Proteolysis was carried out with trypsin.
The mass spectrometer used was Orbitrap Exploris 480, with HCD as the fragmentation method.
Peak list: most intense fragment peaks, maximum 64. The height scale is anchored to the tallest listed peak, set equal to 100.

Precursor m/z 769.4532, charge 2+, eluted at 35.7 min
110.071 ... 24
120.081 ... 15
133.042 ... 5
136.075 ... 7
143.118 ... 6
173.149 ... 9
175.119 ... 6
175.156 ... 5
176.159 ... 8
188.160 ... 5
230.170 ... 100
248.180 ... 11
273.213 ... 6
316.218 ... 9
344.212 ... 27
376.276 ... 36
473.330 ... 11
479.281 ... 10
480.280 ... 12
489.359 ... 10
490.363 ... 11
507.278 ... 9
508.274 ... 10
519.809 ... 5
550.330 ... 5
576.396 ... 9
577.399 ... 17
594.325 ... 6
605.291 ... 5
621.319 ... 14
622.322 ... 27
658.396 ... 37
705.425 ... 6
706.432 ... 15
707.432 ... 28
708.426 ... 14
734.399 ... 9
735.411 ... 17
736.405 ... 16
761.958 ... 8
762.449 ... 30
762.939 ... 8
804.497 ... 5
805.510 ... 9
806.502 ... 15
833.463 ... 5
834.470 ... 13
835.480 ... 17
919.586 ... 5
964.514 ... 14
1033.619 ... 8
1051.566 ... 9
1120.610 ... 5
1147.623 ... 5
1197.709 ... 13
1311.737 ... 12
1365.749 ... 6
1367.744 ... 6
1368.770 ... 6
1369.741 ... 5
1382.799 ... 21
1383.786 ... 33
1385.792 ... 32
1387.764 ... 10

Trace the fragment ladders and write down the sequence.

The precursor appears at m/z 769.4532 with charge 2+; its neutral mass is 1536.892 Da.

y series read C-terminus first; origin at water plus a proton (19.018):
y1 376.276: +357.258 = K(+229.16)
y2 489.359: +113.083 = L/I
y3 576.396: +87.037 = S
y4 705.425: +129.029 = E
y5 804.497: +99.072 = V
Spacing between the final y ion and MH+: 733.40 = residues not identified by this step

Here is the b series, read from the N-terminus and starting from a proton (1.007):
b1 344.212: +343.205 = N with the terminal +229.16
b2 507.278: +163.066 = Y
b3 621.319: +114.041 = N
b4 734.399: +113.080 = L/I
b5 833.463: +99.064 = V

The matched sequence, (+229.16)-NYNLVESLK(+229.16), has a theoretical mass of 1536.892 Da. The steps do not tell L from I, so the letters chosen there are not shown by the ladders.

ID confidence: 0.99
What each peak is: 136.075 -> immonium Y, 230.170 -> tag ion, 316.218 -> a1, 344.212 -> b1, 376.276 -> y1, 479.281 -> a2, 489.359 -> y2, 507.278 -> b2, 576.396 -> y3, 621.319 -> b3, 705.425 -> y4, 734.399 -> b4, 804.497 -> y5, 833.463 -> b5